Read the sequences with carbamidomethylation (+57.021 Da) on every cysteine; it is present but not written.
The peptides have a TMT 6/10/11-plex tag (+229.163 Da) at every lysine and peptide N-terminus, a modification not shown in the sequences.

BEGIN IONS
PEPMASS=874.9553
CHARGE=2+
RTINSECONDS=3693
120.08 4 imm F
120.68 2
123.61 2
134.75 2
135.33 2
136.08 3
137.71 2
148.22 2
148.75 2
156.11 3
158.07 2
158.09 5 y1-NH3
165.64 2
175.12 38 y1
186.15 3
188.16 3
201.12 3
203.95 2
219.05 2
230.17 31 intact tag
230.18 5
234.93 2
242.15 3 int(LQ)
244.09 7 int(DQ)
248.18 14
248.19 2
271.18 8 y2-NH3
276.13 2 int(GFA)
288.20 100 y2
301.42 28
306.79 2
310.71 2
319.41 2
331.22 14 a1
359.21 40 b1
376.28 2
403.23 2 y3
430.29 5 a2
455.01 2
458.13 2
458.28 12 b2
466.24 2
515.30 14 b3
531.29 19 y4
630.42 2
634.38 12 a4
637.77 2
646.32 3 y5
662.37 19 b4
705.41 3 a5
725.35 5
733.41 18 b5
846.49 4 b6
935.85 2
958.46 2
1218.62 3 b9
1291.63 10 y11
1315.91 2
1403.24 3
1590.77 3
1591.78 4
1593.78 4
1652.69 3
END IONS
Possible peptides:
1. EVGFALQEDQDIR, probability 0.99
PTMs: only the fixed ones; Molecular formula: C73[13C]4H122N19[15N]O26; Error: +1.0 ppm; Cleavages seen: 11 of 12; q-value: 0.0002; Protein: Dedicator of cytokinesis protein 10 (Dock10, Q8BZN6); Protein positions: 1160-1172; Residues the ladder does not order: Q7-E8

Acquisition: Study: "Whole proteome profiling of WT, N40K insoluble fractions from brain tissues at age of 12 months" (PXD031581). The sample derives from Mus musculus. Experimental condition: run type: fraction series; material: hippocampus; time: 12 months of age; extract: RIPA-insoluble fraction (8 M urea, 2% SDS); tmt mix: wild type and N40K transgenic; fraction: 28. The protease used was trypsin. Which instrument and fragmentation? Q Exactive HF and HCD.